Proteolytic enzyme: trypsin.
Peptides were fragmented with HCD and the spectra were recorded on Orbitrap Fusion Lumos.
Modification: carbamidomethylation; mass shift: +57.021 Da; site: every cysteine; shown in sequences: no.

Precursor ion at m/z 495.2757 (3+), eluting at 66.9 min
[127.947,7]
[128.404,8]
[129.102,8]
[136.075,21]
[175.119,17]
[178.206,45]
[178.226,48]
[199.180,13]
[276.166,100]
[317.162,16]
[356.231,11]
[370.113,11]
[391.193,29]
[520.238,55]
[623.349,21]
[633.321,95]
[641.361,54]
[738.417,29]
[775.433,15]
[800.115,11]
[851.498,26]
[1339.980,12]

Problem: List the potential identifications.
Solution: IK[+114.0429]IGDPLLEDTR
Confidence: firm

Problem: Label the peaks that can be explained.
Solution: 276.166 = y2 | 633.321 = y5 | 520.238 = y4 | 641.361 = b5 | 391.193 = y3 | 738.417 = b6 | 851.498 = b7 | 623.349 = b5-18 | 175.119 = y1 | 317.162 = y5^2 | 356.231 = b2

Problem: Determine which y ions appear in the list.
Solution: y1, y2, y3, y4 and y5.

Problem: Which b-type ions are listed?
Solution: b2, b5, b6 and b7.